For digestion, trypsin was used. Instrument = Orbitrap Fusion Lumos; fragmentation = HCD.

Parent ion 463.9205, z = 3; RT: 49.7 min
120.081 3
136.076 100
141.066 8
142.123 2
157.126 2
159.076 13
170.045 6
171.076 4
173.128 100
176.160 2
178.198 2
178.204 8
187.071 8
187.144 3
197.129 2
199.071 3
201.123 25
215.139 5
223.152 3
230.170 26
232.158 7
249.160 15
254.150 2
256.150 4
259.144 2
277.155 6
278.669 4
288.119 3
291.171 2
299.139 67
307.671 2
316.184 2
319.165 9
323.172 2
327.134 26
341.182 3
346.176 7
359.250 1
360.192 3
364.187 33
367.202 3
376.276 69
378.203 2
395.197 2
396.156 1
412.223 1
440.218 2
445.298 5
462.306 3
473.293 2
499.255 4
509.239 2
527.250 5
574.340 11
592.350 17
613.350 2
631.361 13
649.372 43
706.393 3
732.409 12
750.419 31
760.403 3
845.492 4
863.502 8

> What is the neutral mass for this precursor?
First m/z − 1.00728, then × 3: 1388.740 Da.

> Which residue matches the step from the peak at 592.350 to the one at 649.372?
Observed difference: 57.022. Matching residue: glycine (G). Residue mass: 57.021.

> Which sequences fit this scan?
1. SIYYITGESK[+229.1629]: confident, 99%

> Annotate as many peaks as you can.
- immonium Y, 136.076
- int TG-H2O, 141.066
- int TG, 159.076
- a2, 173.128
- int GE, 187.071
- int IT-CO, 187.144
- int IT-H2O, 197.129
- b2, 201.123
- int IT, 215.139
- y2-H2O(2+), 223.152
- intact tag, 230.170
- y2(2+), 232.158
- int IY-CO, 249.160
- int IY, 277.155
- int TGE, 288.119
- int YY-CO, 299.139
- y4-H2O(2+), 316.184
- int YY, 327.134
- b3-H2O, 346.176
- y1-NH3, 359.250
- int YIT-H2O, 360.192
- b3, 364.187
- y5-NH3(2+), 367.202
- y1, 376.276
- int YIT, 378.203
- int IYY, 440.218
- y2-H2O, 445.298
- a4, 499.255
- b4-H2O, 509.239
- b4, 527.250
- y3-H2O, 574.340
- y3, 592.350
- y4-H2O, 631.361
- y4, 649.372
- y5-H2O, 732.409
- y5, 750.419
- y6-H2O, 845.492
- y6, 863.502

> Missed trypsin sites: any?
The peptide contains none.

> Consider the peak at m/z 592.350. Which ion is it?
That's y3 at m/z 592.350, in other words the last 3 residues (ESK), charge 1+.

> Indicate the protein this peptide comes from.
Heat shock protein HSP 90-beta (Hsp90ab1, P11499), residues 482 to 491.

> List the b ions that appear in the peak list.
b2, b3 and b4.